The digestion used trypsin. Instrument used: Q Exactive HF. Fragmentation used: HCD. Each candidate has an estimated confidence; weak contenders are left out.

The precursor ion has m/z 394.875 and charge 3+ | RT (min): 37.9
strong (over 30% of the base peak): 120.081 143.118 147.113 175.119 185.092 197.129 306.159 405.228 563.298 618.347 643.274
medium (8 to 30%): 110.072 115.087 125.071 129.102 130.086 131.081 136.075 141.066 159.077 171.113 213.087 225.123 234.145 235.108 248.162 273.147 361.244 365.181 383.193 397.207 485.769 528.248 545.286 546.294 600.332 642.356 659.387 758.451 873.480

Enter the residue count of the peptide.
10 residues long.

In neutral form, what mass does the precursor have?
1181.603 Da. Working: subtract the proton mass 1.00728 from the m/z, then multiply by 3.

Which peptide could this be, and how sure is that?
1) DPPDVLDRQK [very strong, 98%]

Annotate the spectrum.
[(129.102, "y1-H2O"), (130.086, "y1-NH3"), (147.113, "y1"), (185.092, "a2"), (213.087, "b2"), (485.769, "y8++"), (546.294, "y4"), (642.356, "y5-NH3"), (659.387, "y5"), (758.451, "y6"), (873.480, "y7")]

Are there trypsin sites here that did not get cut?
Missed cleavages: 1; C-terminal to R8.

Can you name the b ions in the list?
b2.

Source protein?
Interleukin enhancer-binding factor 3 (Ilf3, Q9Z1X4), residues 193 to 202; number of other genes with the same peptide: 1.

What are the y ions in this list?
y1, y4, y5, y6, y7 and y8.